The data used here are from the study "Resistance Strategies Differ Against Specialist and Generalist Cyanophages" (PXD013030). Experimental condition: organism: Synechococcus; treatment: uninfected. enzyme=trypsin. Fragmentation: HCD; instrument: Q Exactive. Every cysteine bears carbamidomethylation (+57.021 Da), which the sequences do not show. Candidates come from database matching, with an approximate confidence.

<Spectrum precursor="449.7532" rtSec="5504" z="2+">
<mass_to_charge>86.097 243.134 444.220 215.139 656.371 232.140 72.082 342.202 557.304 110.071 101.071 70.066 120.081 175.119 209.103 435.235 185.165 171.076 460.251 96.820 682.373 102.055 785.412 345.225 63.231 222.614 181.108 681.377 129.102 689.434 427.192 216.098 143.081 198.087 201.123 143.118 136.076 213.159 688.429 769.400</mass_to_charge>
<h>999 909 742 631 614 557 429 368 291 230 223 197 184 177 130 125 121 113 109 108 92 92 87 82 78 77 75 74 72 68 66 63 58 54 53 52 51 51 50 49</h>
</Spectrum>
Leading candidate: LEVIPDGR (very strong)
Calculated monoisotopic mass: 897.4920 Da
Error: -0.1 ppm
Bond coverage: 6 of 7
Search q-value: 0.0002
Precursor neutral mass: 897.492 Da
Residues whose order the peaks leave open: P5-D6
Fragment assignments:
  70.066 immonium P
  72.082 immonium V
  86.097 immonium L/I
  102.055 immonium E
  175.119 y(1)
  185.165 internal VI-CO
  213.159 internal VI
  215.139 a(2)
  222.614 y(4)^2+
  232.140 y(2)
  243.134 b(2)
  342.202 b(3)
  427.192 y(4)-NH3
  444.220 y(4)
  557.304 y(5)
  656.371 y(6)
  785.412 y(7)